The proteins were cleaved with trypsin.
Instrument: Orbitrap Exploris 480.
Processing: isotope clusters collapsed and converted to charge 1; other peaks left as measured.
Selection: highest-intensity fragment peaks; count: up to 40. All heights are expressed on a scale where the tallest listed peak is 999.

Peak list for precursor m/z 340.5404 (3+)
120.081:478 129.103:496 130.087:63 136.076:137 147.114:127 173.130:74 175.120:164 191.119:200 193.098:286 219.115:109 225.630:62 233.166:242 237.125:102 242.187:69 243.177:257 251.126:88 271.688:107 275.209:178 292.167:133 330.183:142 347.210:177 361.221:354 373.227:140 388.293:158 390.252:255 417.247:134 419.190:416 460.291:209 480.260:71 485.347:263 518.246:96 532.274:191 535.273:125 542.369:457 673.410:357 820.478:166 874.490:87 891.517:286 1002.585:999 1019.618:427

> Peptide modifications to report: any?
No modification to report.

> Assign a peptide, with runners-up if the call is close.
KAFMGPLKK
Confidence: secure, 99%

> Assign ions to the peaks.
| m/z | ion |
|---|---|
| 120.081 | imm. F |
| 129.103 | y1-H2O |
| 130.087 | y1-NH3 |
| 147.114 | y1 |
| 243.177 | y4^2 |
| 271.688 | y5^2 |
| 275.209 | y2 |
| 330.183 | b3-NH3 |
| 347.210 | b3 |
| 388.293 | y3 |
| 485.347 | y4 |
| 518.246 | b5-NH3 |
| 535.273 | b5 |
| 542.369 | y5 |
| 673.410 | y6 |
| 820.478 | y7 |
| 874.490 | y8-NH3 |
| 891.517 | y8 |
| 1019.618 | prec |

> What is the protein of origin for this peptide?
Large ribosomal subunit protein uL3 (RPL3, P39023), residues 386 to 394.

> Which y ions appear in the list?
y1, y2, y3, y4, y5, y6, y7 and y8.

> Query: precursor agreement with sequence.
Against the calculated m/z of 340.5405, the error is -0.4 ppm.

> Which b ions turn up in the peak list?
b3 and b5.